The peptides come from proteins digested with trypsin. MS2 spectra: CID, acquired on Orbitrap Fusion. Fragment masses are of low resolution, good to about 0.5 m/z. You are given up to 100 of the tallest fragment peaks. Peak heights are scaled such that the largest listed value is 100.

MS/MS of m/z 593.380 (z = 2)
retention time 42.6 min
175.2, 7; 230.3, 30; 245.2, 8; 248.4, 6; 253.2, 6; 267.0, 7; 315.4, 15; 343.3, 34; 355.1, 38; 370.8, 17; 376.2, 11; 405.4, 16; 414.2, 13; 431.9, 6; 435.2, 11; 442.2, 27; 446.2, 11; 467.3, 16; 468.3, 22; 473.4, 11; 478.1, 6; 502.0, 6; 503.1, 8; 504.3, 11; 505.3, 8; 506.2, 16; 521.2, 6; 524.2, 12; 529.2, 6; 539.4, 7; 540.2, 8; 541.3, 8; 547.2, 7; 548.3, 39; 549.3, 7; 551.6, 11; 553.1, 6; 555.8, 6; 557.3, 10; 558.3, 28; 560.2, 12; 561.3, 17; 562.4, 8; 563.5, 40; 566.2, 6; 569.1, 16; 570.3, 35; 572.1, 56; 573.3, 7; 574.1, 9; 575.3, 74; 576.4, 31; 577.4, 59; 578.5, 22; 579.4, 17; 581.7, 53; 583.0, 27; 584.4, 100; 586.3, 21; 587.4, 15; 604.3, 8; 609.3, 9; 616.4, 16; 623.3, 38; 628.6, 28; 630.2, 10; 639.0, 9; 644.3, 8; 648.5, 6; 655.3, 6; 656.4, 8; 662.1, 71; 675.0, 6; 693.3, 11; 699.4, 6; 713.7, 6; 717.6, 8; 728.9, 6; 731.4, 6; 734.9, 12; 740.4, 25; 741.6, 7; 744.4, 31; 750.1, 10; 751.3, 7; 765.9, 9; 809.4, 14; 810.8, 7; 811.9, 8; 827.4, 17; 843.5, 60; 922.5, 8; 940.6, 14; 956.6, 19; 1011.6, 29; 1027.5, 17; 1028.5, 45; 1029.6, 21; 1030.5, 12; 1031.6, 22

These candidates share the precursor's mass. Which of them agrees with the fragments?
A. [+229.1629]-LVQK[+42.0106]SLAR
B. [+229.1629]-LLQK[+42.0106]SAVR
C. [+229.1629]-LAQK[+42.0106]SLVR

Choice A, [+229.1629]-LVQK[+42.0106]SLAR.

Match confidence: very high
Explained peaks:
* 175.2 = y(1)
* 343.3 = b(1)
* 442.2 = b(2)
* 446.2 = y(4)
* 570.3 = b(3)
* 584.4 = prec-H2O²⁺
* 616.4 = y(5)
* 740.4 = b(4)
* 741.6 = b(4) 13C
* 744.4 = y(6)
* 809.4 = b(5)-H2O
* 827.4 = b(5)
* 843.5 = y(7)
* 940.6 = b(6)
* 1011.6 = b(7)